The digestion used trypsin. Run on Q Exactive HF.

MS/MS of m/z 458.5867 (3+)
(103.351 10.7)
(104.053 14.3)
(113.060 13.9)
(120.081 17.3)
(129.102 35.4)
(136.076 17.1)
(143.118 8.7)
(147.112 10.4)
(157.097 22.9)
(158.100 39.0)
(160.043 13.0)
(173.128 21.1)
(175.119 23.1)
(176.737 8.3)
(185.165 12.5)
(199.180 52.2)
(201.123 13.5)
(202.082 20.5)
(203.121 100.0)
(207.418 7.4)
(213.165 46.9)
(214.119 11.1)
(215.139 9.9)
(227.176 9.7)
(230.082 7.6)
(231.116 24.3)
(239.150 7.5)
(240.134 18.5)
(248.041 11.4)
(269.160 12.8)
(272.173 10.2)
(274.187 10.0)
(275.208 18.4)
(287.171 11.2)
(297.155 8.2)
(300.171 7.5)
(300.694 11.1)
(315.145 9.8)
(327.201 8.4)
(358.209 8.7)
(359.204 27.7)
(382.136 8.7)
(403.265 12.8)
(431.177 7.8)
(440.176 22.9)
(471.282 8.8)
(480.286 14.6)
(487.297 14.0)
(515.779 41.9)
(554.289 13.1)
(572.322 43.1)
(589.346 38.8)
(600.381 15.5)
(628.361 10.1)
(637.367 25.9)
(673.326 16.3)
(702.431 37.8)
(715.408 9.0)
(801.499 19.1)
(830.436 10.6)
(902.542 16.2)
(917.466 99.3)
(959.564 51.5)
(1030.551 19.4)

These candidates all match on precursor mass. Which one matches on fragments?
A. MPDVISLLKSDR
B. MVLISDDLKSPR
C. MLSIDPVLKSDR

B
Counting the matched b and y ions gives 1 for A, 14 for B and 1 for C.

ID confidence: very high
Peak assignments: 104.053 is immonium M | 175.119 is y1 | 203.121 is a2 | 231.116 is b2 | 272.173 is y2 | 300.694 is y5 2+ | 358.209 is y6 2+ | 359.204 is y3 | 431.177 is internal-ISDD | 487.297 is y4 | 515.779 is y9 2+ | 572.322 is y10 2+ | 600.381 is y5 | 715.408 is y6 | 830.436 is y7 | 917.466 is y8 | 1030.551 is y9